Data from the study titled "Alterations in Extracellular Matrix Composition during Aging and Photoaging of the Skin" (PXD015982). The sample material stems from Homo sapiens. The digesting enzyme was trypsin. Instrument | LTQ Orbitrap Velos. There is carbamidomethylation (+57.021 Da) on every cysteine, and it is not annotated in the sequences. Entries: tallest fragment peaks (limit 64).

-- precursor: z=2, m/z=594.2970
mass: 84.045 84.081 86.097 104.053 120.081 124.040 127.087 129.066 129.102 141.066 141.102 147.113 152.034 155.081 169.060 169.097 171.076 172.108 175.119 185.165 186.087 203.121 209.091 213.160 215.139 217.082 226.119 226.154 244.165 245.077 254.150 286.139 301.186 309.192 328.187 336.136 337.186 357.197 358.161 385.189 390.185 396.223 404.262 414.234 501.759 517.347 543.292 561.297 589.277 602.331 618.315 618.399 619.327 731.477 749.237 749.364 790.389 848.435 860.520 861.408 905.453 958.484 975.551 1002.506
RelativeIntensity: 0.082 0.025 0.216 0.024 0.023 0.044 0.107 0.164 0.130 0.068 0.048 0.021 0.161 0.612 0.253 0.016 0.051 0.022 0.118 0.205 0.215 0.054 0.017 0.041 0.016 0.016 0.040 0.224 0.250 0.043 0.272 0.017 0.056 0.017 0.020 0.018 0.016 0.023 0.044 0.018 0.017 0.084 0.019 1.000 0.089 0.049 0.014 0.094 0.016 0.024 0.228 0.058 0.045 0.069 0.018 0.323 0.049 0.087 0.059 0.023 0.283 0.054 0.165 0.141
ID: GQPGVMGFP(+15.99)GPK [99%]
Calculated mass: 1186.5805 Da | Intensity explained: 67% | Observed mass: 1186.579 Da | Order taken from the database: G1-Q2, M6-G7
Interpreted peaks: 84.045 (Q-NH3 immonium); 84.081 (K-NH3 immonium); 104.053 (M immonium); 120.081 (F immonium); 127.087 (internal-PG-CO); 129.102 (y1-H2O); 147.113 (y1); 155.081 (internal-PG); 169.060 (b2-NH3); 171.076 (internal-P(+15.99)G); 186.087 (b2); 226.119 (internal-QP); 226.154 (y2-H2O); 244.165 (y2); 254.150 (internal-PGV); 301.186 (y3); 336.136 (internal-MGF); 385.189 (internal-PGVM); 396.223 (y4-H2O); 414.234 (y4); 501.759 (y10²⁺); 561.297 (y5); 589.277 (internal-PGVMGF); 749.364 (y7); 848.435 (y8); 905.453 (y9); 1002.506 (y10)